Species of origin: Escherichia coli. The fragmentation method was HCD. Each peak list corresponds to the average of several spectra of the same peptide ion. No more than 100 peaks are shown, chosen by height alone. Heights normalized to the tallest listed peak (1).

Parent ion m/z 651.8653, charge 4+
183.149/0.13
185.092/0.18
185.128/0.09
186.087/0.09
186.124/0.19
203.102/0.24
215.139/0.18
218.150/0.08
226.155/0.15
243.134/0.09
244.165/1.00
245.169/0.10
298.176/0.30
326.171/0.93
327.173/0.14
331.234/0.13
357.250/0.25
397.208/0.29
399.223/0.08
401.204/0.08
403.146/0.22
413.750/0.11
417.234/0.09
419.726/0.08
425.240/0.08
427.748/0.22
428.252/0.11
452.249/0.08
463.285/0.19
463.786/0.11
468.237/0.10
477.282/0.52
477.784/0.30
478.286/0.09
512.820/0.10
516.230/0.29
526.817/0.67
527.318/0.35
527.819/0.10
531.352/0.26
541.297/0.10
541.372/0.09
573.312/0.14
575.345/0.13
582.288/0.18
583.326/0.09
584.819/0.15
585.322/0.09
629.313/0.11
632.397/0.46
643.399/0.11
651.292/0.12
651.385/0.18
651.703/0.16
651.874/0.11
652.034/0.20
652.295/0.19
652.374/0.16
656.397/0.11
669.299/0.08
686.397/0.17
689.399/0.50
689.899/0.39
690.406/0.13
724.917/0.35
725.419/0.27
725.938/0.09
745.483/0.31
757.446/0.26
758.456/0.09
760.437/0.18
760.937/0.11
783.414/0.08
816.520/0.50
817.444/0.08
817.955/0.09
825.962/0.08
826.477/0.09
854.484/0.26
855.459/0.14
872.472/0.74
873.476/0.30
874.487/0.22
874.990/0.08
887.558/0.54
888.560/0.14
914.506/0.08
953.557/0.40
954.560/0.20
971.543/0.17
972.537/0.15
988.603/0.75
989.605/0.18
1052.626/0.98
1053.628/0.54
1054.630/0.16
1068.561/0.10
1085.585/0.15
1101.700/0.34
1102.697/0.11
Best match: FIKHT(+57.02)GLVVPLDAANVDTDAIIPK [0.99]
Formula: C119H194N30O35
Calculated mass: 2603.4323 Da
Protein: 3-isopropylmalate dehydratase small subunit (leuD, P30126)
Position in protein: 5-28
Order not shown by the fragments: F1-L7, L11-D12, A20-I21, P23-K24
Peak annotations:
* 185.128 = internal AI
* 186.087 = internal AN
* 186.124 = b3-H2O^2
* 226.155 = y2-H2O
* 244.165 = y2
* 245.169 = y2 isotope
* 326.171 = internal PLD
* 327.173 = internal PLD isotope
* 357.250 = y3
* 397.208 = internal PLDA
* 401.204 = internal TDAI
* 403.146 = internal DTDA
* 425.240 = internal VPLD
* 427.748 = b7^2
* 428.252 = internal T(+57.02)GLV
* 477.282 = b8^2
* 477.784 = b8^2 isotope
* 478.286 = b8^2 2nd isotope
* 526.817 = b9^2
* 527.318 = b9^2 isotope
* 527.819 = b9^2 2nd isotope
* 541.372 = y5
* 575.345 = b10^2
* 582.288 = internal PLDAAN
* 651.874 = precursor^4
* 656.397 = y6
* 689.399 = b12^2
* 689.899 = b12^2 isotope
* 690.406 = b12^2 2nd isotope
* 724.917 = b13^2
* 725.419 = b13^2 isotope
* 757.446 = y7
* 758.456 = y7 isotope
* 760.437 = b14^2
* 760.937 = b14^2 isotope
* 854.484 = b7
* 872.472 = y8
* 873.476 = y8 isotope
* 874.487 = y8 2nd isotope
* 953.557 = b8
* 954.560 = b8 isotope
* 971.543 = y9
* 972.537 = y9 isotope
* 1052.626 = b9
* 1053.628 = b9 isotope
* 1054.630 = b9 2nd isotope
* 1068.561 = y10-NH3
* 1085.585 = y10